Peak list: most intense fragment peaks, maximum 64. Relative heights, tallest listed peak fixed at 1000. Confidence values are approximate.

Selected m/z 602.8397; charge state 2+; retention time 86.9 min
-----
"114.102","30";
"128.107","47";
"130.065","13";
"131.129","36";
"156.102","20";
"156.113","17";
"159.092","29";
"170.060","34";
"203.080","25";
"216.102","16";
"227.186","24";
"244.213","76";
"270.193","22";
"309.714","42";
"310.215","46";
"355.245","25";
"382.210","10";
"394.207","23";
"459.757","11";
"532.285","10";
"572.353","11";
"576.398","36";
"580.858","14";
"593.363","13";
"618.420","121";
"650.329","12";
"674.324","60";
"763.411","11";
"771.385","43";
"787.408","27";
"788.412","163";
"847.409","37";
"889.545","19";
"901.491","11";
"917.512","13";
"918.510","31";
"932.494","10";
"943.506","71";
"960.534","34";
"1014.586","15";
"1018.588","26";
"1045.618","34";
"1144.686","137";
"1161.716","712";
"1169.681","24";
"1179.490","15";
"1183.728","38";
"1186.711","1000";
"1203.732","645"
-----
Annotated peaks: 889.545 y7 | 1018.588 y8 +E | 847.409 b6 | 159.092 immonium W
Best candidate: WEFIRDILL (0.45); or WEFIRDILI (0.45)
Mass alone cannot separate the I and L versions.
Measured neutral mass: 1203.665 Da

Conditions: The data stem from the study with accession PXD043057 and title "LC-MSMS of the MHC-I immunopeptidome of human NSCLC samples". Sample from Homo sapiens. Sample details: material: lung tumor tissue; clinical group: non-small cell lung carcinoma; extract: MHC class I immunoprecipitation (W6/32), eluted peptides. A protease was not used on the sample before the peptides were measured. Source instrument: orbitrap.